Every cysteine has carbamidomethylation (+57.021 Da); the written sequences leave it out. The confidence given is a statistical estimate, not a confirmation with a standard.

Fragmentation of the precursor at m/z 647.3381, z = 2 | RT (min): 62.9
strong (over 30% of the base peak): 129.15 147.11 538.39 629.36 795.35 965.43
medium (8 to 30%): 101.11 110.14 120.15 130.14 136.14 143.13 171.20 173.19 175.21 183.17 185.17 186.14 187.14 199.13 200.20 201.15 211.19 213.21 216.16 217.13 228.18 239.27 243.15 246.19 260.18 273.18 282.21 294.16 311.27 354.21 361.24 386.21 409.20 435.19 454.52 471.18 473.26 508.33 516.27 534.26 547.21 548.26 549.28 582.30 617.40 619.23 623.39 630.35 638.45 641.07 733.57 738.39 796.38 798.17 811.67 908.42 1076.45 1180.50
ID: LSQGLGDDFTLK (confidence 99%)
Formula: C57H92N14O20
Precursor mass error: +0.3 ppm
Explained intensity: 47%
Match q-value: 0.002
Specificity: one end was not made by the enzyme
Explained peaks: 147.11 [y1 +K] | 260.18 [y2 +L] | 361.24 [y3 +T] | 508.33 [y4 +F] | 623.39 [y5 +D] | 738.39 [y6 +D] | 795.35 [y7 +G] | 908.42 [y8 +L] | 965.43 [y9 +G] | 1180.50 [y11 +SQ] | 201.15 [b2 +LS] | 386.21 [b4 +QG] | 129.15 [y1-H2O] | 243.15 [y2-NH3] | 183.17 [b2-H2O] | 173.19 [a2] | 538.39 [b6-H2O or y10-H2O++] | 638.45 [precursor-H2O++] | 120.15 [imm(F)] | 796.38 [y7 13C]

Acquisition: The origin of the sample is Salmonella phage SPN3US. Recorded for this sample: material: cells; medium: M9CA medium with glucose. The protein sample was treated with trypsin for digestion. Acquisition instrument: Orbitrap Fusion Lumos. Fragment m/z values are accurate only to about 0.5.